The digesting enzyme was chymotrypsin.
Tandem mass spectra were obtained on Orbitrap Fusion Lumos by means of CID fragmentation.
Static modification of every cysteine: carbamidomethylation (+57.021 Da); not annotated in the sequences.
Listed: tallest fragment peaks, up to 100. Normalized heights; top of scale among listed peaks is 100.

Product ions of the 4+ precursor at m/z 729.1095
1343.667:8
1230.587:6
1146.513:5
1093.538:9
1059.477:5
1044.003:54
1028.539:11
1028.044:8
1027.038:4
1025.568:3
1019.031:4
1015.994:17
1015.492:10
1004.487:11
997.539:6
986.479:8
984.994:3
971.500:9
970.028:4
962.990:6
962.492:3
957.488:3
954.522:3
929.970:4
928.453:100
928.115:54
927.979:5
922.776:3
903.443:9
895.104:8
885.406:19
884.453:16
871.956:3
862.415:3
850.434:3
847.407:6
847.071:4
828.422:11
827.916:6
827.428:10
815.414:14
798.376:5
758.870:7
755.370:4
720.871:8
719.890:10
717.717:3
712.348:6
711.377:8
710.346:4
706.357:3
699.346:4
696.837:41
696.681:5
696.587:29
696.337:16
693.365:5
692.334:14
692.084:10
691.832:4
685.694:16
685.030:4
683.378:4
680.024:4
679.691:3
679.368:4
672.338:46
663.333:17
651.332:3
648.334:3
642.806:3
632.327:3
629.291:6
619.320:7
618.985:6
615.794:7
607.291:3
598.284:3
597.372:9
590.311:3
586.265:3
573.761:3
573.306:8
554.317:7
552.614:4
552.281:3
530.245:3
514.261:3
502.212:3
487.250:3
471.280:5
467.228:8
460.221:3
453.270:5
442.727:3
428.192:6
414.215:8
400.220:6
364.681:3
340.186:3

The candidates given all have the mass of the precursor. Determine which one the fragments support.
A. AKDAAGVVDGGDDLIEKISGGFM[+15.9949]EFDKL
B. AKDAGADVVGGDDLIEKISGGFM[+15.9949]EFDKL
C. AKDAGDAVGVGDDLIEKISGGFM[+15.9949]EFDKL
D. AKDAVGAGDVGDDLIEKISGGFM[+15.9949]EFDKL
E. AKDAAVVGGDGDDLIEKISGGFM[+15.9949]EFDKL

It is B, AKDAGADVVGGDDLIEKISGGFM[+15.9949]EFDKL. The number of matched b and y ions is 28 for A, 31 for B, 27 for C, 24 for D and 23 for E.

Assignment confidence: very strong, 99%
Fragment assignments:
651.332: y5
798.376: y6
1059.477: y9
530.245: y9 2+
1146.513: y10
573.761: y10 2+
758.870: y13 2+
815.414: y14 2+
871.956: y15 2+
1015.492: y18 2+
1044.003: y19 2+
696.337: y19 3+
1093.538: y20 2+
514.261: b6
629.291: b7
364.681: b8 2+
827.428: b9
414.215: b9 2+
884.453: b10
442.727: b10 2+
586.265: b13 2+
642.806: b14 2+
699.346: b15 2+
827.916: b17 2+
552.281: b17 3+
927.979: b19 2+
618.985: b19 3+
984.994: b21 2+
847.071: b25 3+
885.406: b26 3+
928.115: b27 3+
710.346: b8-H2O
552.614: b17 3+ isotope
619.320: b19 3+ isotope
828.422: b17 2+ isotope
847.407: b25 3+ isotope
928.453: b27 3+ isotope
1015.994: y18 2+ isotope